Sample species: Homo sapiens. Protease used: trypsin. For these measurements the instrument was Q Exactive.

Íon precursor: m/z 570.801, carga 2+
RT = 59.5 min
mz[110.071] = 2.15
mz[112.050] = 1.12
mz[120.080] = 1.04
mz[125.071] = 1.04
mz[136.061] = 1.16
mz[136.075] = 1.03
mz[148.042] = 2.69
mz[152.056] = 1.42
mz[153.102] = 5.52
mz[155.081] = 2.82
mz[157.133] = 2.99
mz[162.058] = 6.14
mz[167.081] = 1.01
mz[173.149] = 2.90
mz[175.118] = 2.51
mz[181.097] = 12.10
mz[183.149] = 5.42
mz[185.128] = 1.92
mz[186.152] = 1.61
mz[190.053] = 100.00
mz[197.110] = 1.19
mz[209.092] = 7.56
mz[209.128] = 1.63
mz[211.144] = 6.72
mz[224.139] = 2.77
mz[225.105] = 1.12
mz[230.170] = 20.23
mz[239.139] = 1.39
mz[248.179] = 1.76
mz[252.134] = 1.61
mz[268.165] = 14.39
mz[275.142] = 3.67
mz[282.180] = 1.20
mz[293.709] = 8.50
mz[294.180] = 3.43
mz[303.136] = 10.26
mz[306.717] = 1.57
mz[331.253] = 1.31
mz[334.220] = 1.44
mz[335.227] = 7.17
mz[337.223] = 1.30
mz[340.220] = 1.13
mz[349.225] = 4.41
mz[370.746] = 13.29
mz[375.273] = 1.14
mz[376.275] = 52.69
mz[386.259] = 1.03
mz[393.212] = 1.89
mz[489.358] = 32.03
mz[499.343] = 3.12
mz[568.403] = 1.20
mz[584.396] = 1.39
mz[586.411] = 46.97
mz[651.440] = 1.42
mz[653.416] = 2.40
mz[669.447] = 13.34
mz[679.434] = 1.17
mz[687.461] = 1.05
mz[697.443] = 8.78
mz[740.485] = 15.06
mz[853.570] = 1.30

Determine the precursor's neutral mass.
1139.587 Da, where the mass equals 2 times (m/z − 1.00728).

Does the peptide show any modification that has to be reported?
Yes. Modification entry: acetylation on the N-terminus, oxidation on M1, phosphorylation on T4 and a TMT 6/10/11-plex tag on K7.

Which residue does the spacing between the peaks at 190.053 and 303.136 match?
The gap is 113.083, which matches leucine or isoleucine (L/I), residue mass 113.084.

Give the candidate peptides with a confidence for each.
(+42.01)-M(+15.99)IAT(+79.97)PLK(+229.16)
ID confidence: 0.99
Close rivals: -

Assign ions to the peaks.
int. IA-CO 157.133
a1 162.058
int. PL-CO 183.149
int. IA 185.128
b1 190.053
int. PL 211.144
intact tag 230.170
b2-CH4SO 239.139
a2 275.142
b2 303.136
y4-H3PO4^2+ 335.227
y5-H3PO4^2+ 370.746
y1 376.275
y2 489.358
y3-H2O 568.403
y3 586.411
y4-H3PO4 669.447
y5-H3PO4 740.485
y6-H3PO4 853.570